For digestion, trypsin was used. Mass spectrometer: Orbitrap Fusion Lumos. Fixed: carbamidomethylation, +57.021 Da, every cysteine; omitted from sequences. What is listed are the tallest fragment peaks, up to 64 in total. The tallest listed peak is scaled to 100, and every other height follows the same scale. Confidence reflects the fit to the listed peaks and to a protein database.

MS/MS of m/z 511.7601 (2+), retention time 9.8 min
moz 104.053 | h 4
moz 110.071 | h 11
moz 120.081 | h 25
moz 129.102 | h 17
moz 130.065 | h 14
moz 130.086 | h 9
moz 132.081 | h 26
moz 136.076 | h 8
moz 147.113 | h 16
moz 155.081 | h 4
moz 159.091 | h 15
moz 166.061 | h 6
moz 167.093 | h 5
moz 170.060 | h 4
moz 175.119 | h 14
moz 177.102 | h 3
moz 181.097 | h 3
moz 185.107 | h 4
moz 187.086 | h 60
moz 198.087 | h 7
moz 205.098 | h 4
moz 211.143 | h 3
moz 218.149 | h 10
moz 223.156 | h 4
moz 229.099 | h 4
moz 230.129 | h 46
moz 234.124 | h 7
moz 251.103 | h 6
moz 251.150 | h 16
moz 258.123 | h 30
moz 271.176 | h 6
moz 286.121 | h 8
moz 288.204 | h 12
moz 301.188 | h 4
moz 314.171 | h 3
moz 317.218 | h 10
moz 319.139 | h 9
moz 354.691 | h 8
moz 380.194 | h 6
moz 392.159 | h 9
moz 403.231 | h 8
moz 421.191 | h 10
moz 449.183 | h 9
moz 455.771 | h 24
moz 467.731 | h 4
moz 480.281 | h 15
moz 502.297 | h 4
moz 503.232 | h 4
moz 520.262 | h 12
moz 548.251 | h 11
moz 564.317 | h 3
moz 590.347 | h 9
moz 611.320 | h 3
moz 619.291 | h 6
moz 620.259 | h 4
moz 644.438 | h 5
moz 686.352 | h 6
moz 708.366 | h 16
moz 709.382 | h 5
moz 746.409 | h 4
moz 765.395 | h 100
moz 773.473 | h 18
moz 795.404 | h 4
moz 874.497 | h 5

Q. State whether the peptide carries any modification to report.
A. No reportable modification.

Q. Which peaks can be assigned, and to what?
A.
- y1, 147.113
- y2, 218.149
- y3, 317.218
- y4, 480.281
- y5, 611.320
- y6++, 354.691
- y7, 765.395
- b2, 258.123
- y1-H2O, 129.102
- y1-NH3, 130.086
- y8-NH3++, 467.731
- a2, 230.129
- internal GPM, 286.121
- internal GPMY, 449.183
- imm(M), 104.053
- imm(Y), 136.076
- imm(W), 159.091

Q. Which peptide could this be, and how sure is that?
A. AWGPMYVAK (high, 99%)

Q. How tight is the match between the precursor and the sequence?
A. The calculated m/z equals 511.7600; accordingly, the error equals +0.1 ppm.

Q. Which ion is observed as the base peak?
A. At m/z 765.395 the ion is y7, which denotes the last 7 residues (GPMYVAK), charge 1+.